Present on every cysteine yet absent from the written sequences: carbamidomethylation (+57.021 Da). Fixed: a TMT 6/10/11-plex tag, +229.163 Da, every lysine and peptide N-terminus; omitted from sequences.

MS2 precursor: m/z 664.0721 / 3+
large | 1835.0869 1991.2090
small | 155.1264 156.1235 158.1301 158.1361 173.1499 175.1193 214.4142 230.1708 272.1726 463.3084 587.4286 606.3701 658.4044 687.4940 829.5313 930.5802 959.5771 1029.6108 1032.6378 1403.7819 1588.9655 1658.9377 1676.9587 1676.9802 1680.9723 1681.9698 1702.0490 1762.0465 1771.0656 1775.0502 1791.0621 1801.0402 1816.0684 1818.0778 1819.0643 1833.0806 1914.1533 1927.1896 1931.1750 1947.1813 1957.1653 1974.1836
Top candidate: KGANEATKTLNR
Certainty: high, 90%
Other candidates: none
Mods: only the fixed ones; Monoisotopic mass: 1989.1940 Da; Precursor error: +0.3 ppm; Bonds covered: 7 of 11; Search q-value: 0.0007; From protein: NHP2-like protein 1 (SNU13, P55769); Protein's organism: Homo sapiens; Precursor neutral mass: 1989.194 Da
Ions assigned: y1 (175.1193); whole tag (230.1708); b1 (587.4286); a3 (687.4940); b4 (829.5313); b6 (1029.6108); y7 (1032.6378); y11 (1403.7819); b9 (1588.9655); b10 (1702.0490)

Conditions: Derived from Homo sapiens. Experimental condition: strain: iPSC line with NKX2-1 GFP and SFTPC tdTomato reporters; material: iPSC-derived alveolar epithelial type 2 cells; genotype: doxycycline-inducible KRAS G12D in AAVS1; extract: whole proteome; tmt mix: doxycycline vs vehicle. enzyme=trypsin. Instrument: Q Exactive HF-X. Peaks come from MaxQuant's processed lists, in which most multiply charged fragments are given as 1+.